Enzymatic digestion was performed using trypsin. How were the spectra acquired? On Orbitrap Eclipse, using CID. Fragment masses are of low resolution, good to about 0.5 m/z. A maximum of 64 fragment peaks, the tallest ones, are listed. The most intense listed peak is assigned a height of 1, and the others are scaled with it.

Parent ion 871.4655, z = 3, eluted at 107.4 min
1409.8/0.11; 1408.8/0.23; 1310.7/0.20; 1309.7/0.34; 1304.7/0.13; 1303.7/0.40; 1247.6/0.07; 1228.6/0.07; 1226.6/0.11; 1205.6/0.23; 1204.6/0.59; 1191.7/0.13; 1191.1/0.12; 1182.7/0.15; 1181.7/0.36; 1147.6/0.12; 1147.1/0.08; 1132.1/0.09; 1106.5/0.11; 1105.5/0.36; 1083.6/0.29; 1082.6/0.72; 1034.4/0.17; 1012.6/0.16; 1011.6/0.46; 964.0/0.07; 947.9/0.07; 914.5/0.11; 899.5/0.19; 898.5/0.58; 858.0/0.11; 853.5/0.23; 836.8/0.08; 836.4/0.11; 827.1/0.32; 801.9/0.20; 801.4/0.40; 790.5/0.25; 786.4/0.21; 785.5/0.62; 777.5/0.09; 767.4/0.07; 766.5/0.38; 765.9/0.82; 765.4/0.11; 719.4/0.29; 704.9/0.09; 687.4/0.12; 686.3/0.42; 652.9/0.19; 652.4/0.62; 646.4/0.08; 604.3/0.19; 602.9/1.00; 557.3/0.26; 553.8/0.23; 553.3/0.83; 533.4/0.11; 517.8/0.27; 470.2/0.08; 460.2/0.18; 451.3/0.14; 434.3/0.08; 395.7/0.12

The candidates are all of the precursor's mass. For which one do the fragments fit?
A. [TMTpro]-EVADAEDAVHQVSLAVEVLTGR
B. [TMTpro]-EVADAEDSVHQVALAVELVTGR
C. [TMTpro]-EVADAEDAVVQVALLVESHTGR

(C)

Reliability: 0.99
Peaks accounted for: b1 (434.3); y4 (470.2); b2 (533.4); b8(2+) (553.3); y5 (557.3); b3 (604.3); y12-18(2+) (646.4); b10(2+) (652.4); y6 (686.3); y6 iso1 (687.4); y13(2+) (704.9); b4 (719.4); b12(2+) (765.9); y7 (785.5); y7 iso1 (786.4); b5 (790.5); b13(2+) (801.4); b14(2+) (858.0); y8 (898.5); y8 iso1 (899.5); b15(2+) (914.5); y18(2+) (947.9); b16(2+) (964.0); y9 (1011.6); y9 iso1 (1012.6); b7 (1034.4); y10 (1082.6); y10 iso1 (1083.6); b8 (1105.5); b8 iso1 (1106.5); y11 (1181.7); y11 iso1 (1182.7); b20(2+) (1191.1); b9 (1204.6); b9 iso1 (1205.6); b10 (1303.7); b10 iso1 (1304.7); y12 (1309.7); y12 iso1 (1310.7); y13 (1408.8); y13 iso1 (1409.8)